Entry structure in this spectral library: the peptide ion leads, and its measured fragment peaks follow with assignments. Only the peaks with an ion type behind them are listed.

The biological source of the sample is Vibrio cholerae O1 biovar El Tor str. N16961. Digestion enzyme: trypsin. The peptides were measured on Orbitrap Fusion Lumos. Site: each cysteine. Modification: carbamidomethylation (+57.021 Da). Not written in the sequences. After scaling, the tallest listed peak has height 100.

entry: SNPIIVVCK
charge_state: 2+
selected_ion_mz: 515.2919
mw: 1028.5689
Product m/z, int %, ion
129.1025, 51, y1-H2O
130.0864, 40, y1-NH3
147.1130, 100, y1
174.0873, 8, a2
185.0560, 17, b2-NH3
202.0824, 44, b2
282.1092, 6, b3-NH3
299.1353, 8, b3
307.1436, 34, y2
324.2285, 18, internal-PII
359.1768, 4, internal-VVC
384.2224, 4, a4
395.1929, 6, b4-NH3
406.2121, 31, y3
412.2227, 4, b4
414.7546, 69, y7++
423.2968, 17, internal-PIIV
505.2805, 39, y4
522.3669, 8, internal-PIIVV
618.3649, 96, y5
682.3966, 4, internal-PIIVVC
731.4504, 24, y6
828.5020, 61, y7
Reliability: very strong, 99%

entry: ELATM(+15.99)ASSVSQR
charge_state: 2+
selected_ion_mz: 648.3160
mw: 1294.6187
Product m/z, int %, ion
101.0708, 5, imm(Q)
102.0556, 4, a1
145.0964, 6, internal-AT-CO
173.0923, 6, internal-AT
175.1186, 15, y1
185.1293, 4, internal-LA
215.1389, 45, a2
219.0794, 5, internal-M(+15.99)A
225.1232, 7, b2-H2O
231.0792, 9, internal-TM(+15.99)-H2O
243.1332, 23, b2
249.0898, 8, internal-TM(+15.99)
296.1606, 10, b3-H2O
303.1776, 5, y2
314.1719, 5, b3
320.1278, 7, internal-ATM(+15.99)
390.2120, 32, y3
397.2092, 10, b4-H2O
441.2133, 8, y8++
489.2757, 10, y4
491.7365, 16, y9++
518.2476, 16, y10-H2O++
544.2368, 5, b5-H2O
576.3075, 31, y5
663.3422, 73, y6
716.3641, 8, y7-H2O
734.3770, 100, y7
817.4180, 20, y8-CH4SO
881.4113, 39, y8
918.4624, 25, y9-CH4SO
982.4614, 33, y9
989.4969, 18, y10-CH4SO
1053.4950, 26, y10
Reliability: very strong, 99%

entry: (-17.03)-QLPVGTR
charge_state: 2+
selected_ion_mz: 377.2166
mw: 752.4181
Product m/z, int %, ion
101.0712, 2, imm(Q)
112.0869, 2, imm(R-NH3)
141.0666, 2, internal-GT-H2O
158.0922, 6, y1-NH3
159.0765, 2, internal-GT
175.1190, 40, y1
197.1283, 41, a2
225.1235, 4, b2
256.1533, 3, y5-H2O++
259.1421, 2, y2-NH3
265.1582, 67, y5++
276.1671, 4, y2
304.1643, 1, b3-H2O
315.1769, 5, y3-H2O
316.1613, 4, y3-NH3
322.1776, 6, b3
333.1881, 100, y3
414.2433, 2, y4-H2O
415.2312, 2, y4-NH3
432.2567, 74, y4
511.2944, 3, y5-H2O
512.2803, 3, y5-NH3
529.3076, 31, y5
Reliability: very strong, 99%

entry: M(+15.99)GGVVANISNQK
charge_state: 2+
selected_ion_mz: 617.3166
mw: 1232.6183
Product m/z, int %, ion
101.0713, 2, imm(Q)
129.1025, 8, y1-H2O
130.0865, 3, y1-NH3
141.0660, 5, b2-CH4SO
147.1130, 4, y1
177.0694, 10, a2
186.0874, 2, internal-AN
198.0875, 6, b3-CH4SO
200.1397, 2, internal-NI-CO
205.0644, 66, b2
214.1194, 2, internal-GGV
228.1344, 2, internal-NI
243.1093, 2, internal-NQ
257.1608, 3, y2-H2O
258.1447, 6, y2-NH3
262.0860, 52, b3
275.1719, 7, y2
285.1575, 5, internal-VAN
297.1560, 7, b4-CH4SO
299.1721, 2, internal-ANI
313.1873, 3, internal-GGVV
330.1408, 3, internal-SNQ
333.1595, 57, a4
361.1544, 46, b4
372.1876, 5, y3-NH3
379.1990, 3, y7-NH3++
384.2248, 2, internal-VVAN
389.2147, 15, y3
396.2249, 8, b5-CH4SO
398.2403, 3, internal-VANI
459.2202, 6, y4-NH3
460.2234, 11, b5
467.2631, 5, b6-CH4SO
476.2469, 41, y4
503.2630, 2, a6
531.2592, 3, b6
571.3231, 2, y5-H2O
572.3027, 2, y5-NH3
581.3042, 2, b7-CH4SO
585.3188, 8, prec-CH4SO++
589.3312, 17, y5
608.3123, 4, prec-H2O++
608.8077, 6, prec-NH3++
645.3044, 2, b7
686.3481, 5, y6-NH3
694.3911, 2, b8-CH4SO
703.3739, 36, y6
756.3984, 2, y7-H2O
757.3859, 8, y7-NH3
774.4109, 93, y7
856.4540, 8, y8-NH3
873.4793, 100, y8
972.5475, 18, y9
1029.5693, 17, y10
1069.5654, 2, y11-NH3
1086.5907, 16, y11
Reliability: very strong, 99%